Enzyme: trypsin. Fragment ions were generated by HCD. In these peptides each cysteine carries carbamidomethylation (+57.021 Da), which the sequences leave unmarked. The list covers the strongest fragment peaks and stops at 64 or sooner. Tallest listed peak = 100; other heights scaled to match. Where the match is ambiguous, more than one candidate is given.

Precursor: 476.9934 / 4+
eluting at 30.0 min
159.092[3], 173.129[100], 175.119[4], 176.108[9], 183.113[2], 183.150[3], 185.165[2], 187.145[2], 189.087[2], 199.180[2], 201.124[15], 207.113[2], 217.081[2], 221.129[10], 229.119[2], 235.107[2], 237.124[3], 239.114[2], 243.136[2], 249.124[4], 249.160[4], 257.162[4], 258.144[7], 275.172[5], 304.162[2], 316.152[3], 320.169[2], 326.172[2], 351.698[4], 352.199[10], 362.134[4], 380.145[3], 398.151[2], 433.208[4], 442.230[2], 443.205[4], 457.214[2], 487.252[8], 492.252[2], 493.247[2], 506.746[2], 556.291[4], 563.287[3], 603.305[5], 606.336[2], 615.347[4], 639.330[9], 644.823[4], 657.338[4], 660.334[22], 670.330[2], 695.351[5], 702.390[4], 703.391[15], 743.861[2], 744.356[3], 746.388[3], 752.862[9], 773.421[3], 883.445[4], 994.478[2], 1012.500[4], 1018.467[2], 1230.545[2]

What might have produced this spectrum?
SISLDTYIEHMKPDQK
Match confidence: high, 99%

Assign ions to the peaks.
[(275.17, "y2"), (487.25, "y4"), (615.35, "y5"), (746.39, "y6"), (883.45, "y7"), (442.23, "y7^2+"), (1012.50, "y8"), (506.75, "y8^2+"), (563.29, "y9^2+"), (644.82, "y10^2+"), (695.35, "y11^2+"), (752.86, "y12^2+"), (201.12, "b2"), (257.16, "y2-H2O"), (258.14, "y2-NH3"), (994.48, "y8-H2O"), (743.86, "y12-H2O^2+"), (744.36, "y12-NH3^2+"), (183.11, "b2-H2O"), (173.13, "a2"), (189.09, "int(DT-CO)"), (217.08, "int(DT)"), (229.12, "int(LD)"), (243.14, "int(IE)"), (316.15, "int(SLD)"), (362.13, "int(DTY-H2O)"), (380.15, "int(DTY)"), (398.15, "int(EHM)")]
Likely interfering peptide: HTGFLTIGGIEER (3+, m/z 477.26): y1 175.12, b2 239.11, y2 304.16, y3 433.21, b4 443.21, b5 556.29, b6 657.34, y6 660.33, y7 773.42